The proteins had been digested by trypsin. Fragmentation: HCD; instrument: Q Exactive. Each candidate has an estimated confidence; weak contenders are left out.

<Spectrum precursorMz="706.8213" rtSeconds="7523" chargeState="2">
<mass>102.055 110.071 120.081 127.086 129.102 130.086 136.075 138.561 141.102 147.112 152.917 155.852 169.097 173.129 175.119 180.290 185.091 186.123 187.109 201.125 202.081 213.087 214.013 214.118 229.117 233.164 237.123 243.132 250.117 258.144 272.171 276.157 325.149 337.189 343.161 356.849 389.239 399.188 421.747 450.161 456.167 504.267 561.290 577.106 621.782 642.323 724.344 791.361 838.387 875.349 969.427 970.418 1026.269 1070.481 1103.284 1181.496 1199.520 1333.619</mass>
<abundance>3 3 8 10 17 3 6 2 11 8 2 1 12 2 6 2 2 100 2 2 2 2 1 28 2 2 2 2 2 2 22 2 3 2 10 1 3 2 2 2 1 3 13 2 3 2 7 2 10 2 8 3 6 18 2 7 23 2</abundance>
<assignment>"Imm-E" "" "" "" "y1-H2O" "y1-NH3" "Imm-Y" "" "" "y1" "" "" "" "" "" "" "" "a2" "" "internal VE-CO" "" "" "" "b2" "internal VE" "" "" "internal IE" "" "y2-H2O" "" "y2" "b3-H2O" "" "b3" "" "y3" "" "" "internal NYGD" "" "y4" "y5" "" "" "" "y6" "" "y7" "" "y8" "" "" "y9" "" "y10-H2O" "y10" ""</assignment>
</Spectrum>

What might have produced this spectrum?
NVETMNYGDIEK - secure, 99%

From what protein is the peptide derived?
Dihydrolipoyllysine-residue succinyltransferase component of 2-oxoglutarate dehydrogenase complex, mitochondrial (TRIADDRAFT_61268, B3SAI2, Trichoplax adhaerens), residues 281 to 292.

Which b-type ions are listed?
b2 and b3.

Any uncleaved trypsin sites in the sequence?
The peptide contains none.

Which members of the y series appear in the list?
y1, y2, y3, y4, y5, y6, y7, y8, y9 and y10.